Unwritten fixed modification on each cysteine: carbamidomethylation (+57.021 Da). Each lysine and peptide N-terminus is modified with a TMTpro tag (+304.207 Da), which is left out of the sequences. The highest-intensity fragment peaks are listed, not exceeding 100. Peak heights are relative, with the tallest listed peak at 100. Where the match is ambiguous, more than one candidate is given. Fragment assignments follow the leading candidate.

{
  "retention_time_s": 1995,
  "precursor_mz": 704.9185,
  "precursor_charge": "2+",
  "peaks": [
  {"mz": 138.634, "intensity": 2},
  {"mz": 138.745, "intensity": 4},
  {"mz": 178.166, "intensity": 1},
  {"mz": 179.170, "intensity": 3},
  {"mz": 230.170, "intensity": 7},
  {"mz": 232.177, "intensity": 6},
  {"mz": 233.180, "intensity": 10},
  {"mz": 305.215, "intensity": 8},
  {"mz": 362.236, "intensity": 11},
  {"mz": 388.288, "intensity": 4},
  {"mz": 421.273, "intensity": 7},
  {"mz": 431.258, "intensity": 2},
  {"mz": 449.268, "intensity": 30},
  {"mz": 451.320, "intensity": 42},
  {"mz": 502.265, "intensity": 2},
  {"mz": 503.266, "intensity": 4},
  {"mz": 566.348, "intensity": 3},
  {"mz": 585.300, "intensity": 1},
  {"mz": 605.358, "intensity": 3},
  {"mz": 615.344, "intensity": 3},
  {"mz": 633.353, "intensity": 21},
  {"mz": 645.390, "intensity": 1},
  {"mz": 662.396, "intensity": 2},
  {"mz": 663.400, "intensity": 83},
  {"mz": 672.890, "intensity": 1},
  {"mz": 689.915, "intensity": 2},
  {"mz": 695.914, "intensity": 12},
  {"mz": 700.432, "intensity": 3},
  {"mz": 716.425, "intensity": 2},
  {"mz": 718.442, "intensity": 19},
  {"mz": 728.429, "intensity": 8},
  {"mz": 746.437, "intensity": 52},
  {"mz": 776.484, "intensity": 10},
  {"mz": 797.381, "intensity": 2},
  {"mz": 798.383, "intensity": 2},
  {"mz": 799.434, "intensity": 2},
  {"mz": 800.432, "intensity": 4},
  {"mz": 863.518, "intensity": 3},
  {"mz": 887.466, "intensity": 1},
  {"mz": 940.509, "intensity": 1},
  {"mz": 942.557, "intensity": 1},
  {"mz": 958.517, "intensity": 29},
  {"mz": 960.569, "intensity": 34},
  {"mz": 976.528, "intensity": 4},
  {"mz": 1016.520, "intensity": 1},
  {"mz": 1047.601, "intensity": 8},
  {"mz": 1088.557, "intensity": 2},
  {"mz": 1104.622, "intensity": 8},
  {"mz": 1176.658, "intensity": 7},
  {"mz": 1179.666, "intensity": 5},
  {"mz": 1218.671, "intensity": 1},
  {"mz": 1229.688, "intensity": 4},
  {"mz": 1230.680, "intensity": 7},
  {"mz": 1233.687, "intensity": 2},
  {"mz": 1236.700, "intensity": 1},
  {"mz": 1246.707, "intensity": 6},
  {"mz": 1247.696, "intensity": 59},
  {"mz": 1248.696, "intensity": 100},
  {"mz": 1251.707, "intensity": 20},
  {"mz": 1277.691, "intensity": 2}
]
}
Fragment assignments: 305.215 is tag ion | 362.236 is b1+ | 421.273 is a2+ | 431.258 is b2-H2O+ | 449.268 is b2+ | 451.320 is y1+ | 566.348 is y2+ | 605.358 is a4+ | 615.344 is b4-H2O+ | 633.353 is b4+ | 645.390 is y3-H2O+ | 663.400 is y3+ | 695.914 is precursor-H2O++ | 718.442 is a5+ | 728.429 is b5-H2O+ | 746.437 is b5+ | 776.484 is y4+ | 863.518 is y5+ | 940.509 is b7-H2O+ | 942.557 is y6-H2O+ | 958.517 is b7+ | 960.569 is y6+ | 1047.601 is y7+
Candidate sequences:
#1 GSPSLPDK, near certain
Formula: C50[13C]14H107N11[15N]4O19
Calculated monoisotopic mass: 1407.8219 Da
Precursor error: +0.4 ppm
Matched intensity: 57%
From protein: Dedicator of cytokinesis protein 3 (Dock3, Q8CIQ7)
Location: 1762-1769
Taxon: Mus musculus
Precursor neutral mass: 1407.822 Da
Order not fixed by the main ion series: none

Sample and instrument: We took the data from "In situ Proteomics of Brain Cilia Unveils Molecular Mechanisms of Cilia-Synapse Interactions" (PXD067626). The origin of the sample is Mus musculus. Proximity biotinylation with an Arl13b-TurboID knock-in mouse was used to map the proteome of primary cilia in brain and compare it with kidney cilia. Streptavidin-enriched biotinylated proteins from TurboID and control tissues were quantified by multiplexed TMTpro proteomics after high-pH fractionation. Conditions of this sample: extract: streptavidin-enriched biotinylated proteins; fraction: fraction 6. Digestion protease: trypsin. Fragmentation was carried out by HCD.